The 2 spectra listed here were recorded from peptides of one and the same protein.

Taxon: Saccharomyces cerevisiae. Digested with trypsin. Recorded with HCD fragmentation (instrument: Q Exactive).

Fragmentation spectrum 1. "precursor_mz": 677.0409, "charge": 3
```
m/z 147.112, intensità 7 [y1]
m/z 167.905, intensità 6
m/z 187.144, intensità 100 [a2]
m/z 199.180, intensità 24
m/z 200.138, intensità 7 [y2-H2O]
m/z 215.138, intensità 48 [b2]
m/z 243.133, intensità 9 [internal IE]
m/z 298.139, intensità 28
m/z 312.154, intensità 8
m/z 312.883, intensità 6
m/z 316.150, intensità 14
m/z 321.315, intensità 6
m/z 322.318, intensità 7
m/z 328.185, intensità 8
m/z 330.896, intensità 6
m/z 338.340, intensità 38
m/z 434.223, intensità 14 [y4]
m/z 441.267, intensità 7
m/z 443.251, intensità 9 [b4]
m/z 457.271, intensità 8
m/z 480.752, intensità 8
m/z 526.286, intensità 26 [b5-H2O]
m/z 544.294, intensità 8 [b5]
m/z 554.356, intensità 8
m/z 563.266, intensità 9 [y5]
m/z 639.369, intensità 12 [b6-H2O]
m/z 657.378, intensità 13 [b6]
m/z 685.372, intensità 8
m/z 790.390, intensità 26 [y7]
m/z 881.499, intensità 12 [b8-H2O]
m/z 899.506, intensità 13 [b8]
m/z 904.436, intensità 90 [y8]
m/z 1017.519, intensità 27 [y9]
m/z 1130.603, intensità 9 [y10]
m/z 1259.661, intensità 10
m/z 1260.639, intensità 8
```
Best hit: TLIDTIIELLNINESEAK
Chance of being right: 99%
Competing matches: nothing close

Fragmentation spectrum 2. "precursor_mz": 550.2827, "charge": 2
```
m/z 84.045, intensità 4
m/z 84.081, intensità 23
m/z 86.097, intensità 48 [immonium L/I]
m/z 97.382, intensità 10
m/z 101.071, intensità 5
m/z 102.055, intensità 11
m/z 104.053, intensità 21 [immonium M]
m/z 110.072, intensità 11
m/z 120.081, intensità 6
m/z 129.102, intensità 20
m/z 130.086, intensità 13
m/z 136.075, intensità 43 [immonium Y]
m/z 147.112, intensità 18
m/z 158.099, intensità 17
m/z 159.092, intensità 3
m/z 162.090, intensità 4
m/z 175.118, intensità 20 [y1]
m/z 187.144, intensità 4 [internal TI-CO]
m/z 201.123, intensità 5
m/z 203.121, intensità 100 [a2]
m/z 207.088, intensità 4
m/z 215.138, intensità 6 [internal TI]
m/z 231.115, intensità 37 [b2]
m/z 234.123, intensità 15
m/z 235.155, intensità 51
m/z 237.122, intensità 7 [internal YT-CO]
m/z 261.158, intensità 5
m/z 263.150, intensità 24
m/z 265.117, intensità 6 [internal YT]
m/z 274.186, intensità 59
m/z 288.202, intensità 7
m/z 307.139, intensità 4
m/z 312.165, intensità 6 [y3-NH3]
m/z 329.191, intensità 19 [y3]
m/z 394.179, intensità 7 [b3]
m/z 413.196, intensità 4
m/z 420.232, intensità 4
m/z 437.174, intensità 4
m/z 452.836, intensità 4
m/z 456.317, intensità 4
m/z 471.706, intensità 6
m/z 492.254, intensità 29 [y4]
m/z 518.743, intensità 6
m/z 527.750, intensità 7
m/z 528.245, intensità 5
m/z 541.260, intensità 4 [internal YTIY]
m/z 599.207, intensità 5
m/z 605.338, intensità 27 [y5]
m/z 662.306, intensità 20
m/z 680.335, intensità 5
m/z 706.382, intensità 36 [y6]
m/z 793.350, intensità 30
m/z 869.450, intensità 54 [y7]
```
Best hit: MVYTIYPGR
Chance of being right: 99%
Competing matches: nothing close

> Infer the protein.
Trafficking protein particle complex II-specific subunit 120 (TRS120, Q04183).

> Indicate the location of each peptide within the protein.
TLIDTIIELLNINESEAK (556-573), MVYTIYPGR (1160-1168).

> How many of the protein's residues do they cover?
2% (27 of 1289 residues).